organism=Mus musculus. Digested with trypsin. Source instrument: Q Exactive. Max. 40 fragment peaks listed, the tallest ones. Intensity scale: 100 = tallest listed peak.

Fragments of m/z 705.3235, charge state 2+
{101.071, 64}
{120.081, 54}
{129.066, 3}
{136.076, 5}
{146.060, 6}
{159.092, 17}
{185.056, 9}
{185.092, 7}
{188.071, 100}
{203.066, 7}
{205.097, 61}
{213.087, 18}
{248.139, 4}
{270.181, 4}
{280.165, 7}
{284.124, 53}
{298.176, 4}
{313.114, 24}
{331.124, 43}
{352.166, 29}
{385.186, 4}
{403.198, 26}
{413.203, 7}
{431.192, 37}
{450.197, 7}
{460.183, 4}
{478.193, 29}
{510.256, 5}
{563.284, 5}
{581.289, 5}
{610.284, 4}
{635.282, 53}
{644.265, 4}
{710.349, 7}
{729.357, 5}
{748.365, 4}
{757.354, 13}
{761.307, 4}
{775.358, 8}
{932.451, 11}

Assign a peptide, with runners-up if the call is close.
DSQFPSIPDAFW
Assignment confidence: 0.99
Also possible: nothing close

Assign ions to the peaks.
immonium Q at 101.071 | immonium F at 120.081 | immonium W at 159.092 | b2-H2O at 185.056 | internal PS at 185.092 | b2 at 203.066 | y1 at 205.097 | internal PD at 213.087 | internal PSI-H2O at 280.165 | internal PDA at 284.124 | internal PSI at 298.176 | b3-H2O at 313.114 | b3 at 331.124 | y2 at 352.166 | internal SIPD at 413.203 | internal PDAF at 431.192 | a4 at 450.197 | b4-H2O at 460.183 | b4 at 478.193 | internal PSIPD at 510.256 | internal PSIPDA at 581.289 | y5 at 635.282 | b6-H2O at 644.265 | y6 at 748.365 | b7-H2O at 757.354 | b7 at 775.358 | y8 at 932.451

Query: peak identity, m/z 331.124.
You are looking at b3 at m/z 331.124, which corresponds to the first 3 residues (DSQ), charge 1+.

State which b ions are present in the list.
b2, b3, b4 and b7.

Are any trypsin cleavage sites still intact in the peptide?
None present.

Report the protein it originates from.
Potassium voltage-gated channel subfamily A member 2 (Kcna2, P63141), residues 355 to 366.